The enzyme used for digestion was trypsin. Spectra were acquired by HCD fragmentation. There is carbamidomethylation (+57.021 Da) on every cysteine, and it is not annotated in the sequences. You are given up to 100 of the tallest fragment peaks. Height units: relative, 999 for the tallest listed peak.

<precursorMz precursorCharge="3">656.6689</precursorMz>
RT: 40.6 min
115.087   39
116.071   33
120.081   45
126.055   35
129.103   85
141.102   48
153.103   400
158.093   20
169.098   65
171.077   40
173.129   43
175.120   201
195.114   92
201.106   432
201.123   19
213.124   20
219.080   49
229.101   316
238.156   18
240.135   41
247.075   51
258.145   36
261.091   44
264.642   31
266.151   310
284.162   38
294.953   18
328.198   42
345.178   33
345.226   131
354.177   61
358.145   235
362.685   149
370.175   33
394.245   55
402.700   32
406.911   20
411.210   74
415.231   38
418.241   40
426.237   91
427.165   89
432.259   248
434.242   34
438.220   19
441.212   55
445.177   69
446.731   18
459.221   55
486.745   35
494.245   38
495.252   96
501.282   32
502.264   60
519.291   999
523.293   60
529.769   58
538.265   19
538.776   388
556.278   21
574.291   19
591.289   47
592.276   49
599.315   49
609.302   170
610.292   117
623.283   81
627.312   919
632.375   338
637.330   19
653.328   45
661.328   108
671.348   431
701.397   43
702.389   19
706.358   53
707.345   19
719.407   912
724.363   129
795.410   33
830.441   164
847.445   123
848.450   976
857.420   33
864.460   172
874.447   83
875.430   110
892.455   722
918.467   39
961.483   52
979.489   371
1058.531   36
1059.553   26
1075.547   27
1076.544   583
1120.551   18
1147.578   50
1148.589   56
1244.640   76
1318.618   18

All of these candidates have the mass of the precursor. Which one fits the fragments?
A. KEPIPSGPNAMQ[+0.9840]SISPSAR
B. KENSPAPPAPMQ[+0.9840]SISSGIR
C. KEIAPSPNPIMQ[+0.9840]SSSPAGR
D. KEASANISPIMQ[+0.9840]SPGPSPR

B (KENSPAPPAPMQ[+0.9840]SISSGIR).

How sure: 0.99
Matched peaks:
int PA-CO 141.102
y1-NH3 158.093
int PA 169.098
int SI-CO 173.129
y1 175.120
int PP 195.114
int PM-CO 201.106
int SI 201.123
int PM 229.101
b2-H2O 240.135
b2 258.145
int MQ[+0.9840] 261.091
int PAP 266.151
y3-NH3 328.198
int ISSG 345.178
y3 345.226
b3-H2O 354.177
int PMQ[+0.9840] 358.145
b7++ 362.685
int NSPA 370.175
b8-NH3++ 402.700
b8++ 411.210
y4-NH3 415.231
y4 432.259
int PAPPA 434.242
b9-NH3++ 438.220
b4-H2O 441.212
int PMQ[+0.9840]S 445.177
b9++ 446.731
b4 459.221
b10-NH3++ 486.745
int PPAPM 494.245
y5-H2O 501.282
y5-NH3 502.264
y5 519.291
y10-H2O++ 529.769
b5-H2O 538.265
y10++ 538.776
b5 556.278
y11++ 574.291
a6 599.315
b6-H2O 609.302
b6 627.312
y6 632.375
y13++ 671.348
y7-H2O 701.397
b7-H2O 706.358
b7-NH3 707.345
y7 719.407
b7 724.363
y8-H2O 830.441
y8 848.450
a9 864.460
b9-H2O 874.447
b9-NH3 875.430
b9 892.455
y9-H2O 961.483
y9 979.489
y10-H2O 1058.531
y10 1076.544
b11 1120.551
y11 1147.578
y11 M+1 1148.589
y12 1244.640
b13-H2O 1318.618